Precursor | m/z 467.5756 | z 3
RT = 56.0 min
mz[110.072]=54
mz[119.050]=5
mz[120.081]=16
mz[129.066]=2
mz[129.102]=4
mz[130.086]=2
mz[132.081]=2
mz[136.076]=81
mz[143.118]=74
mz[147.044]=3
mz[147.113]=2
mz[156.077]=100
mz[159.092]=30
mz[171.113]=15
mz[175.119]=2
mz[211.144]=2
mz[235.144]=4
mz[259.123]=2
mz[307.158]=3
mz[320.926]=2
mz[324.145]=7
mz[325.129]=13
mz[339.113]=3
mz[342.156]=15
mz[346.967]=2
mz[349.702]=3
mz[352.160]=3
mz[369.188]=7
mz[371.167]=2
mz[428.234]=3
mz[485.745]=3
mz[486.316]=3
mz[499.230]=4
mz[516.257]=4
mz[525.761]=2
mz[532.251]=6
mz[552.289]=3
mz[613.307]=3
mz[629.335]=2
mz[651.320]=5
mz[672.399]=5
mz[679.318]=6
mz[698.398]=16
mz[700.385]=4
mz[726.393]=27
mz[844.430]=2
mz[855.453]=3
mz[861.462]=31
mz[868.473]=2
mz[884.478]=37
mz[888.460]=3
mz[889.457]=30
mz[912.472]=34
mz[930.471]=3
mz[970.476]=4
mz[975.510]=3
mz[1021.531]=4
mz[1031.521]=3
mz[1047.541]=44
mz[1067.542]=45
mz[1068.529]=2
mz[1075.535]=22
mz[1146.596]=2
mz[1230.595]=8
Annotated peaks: 156.077 = y1, 342.156 = y2, 552.289 = y4, 855.453 = y6, 428.234 = y6^2, 970.476 = y7, 485.745 = y7^2, 1067.542 = y8, 1230.595 = y9, 171.113 = b2, 324.145 = y2-H2O, 525.761 = y8-NH3^2, 143.118 = a2, 211.144 = internal PL, 369.188 = internal PDR, 516.257 = internal PDRF, 532.251 = internal YPDR, 613.307 = internal PDRFP, 726.393 = internal PDRFPL, 110.072 = immonium H, 120.081 = immonium F, 136.076 = immonium Y, 159.092 = immonium W
Proposed sequence: AVYPDRFPLWH
Match confidence: very high
Chemical formula: C69H93N17O15 | Calculated mass: 1399.7037 Da | Explained intensity: 61% | Bonds covered: 7 of 10 | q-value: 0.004 | Cleavage: one end was not made by the enzyme | Order not shown by the fragments: A1-V2, R6-F7, P8-L9

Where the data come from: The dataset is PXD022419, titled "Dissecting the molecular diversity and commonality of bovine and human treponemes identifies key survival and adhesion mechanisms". Recorded for this sample: organism: Treponema phagedenis; material: cell pellet. Digested with trypsin. Mass spectrometer: Q Exactive.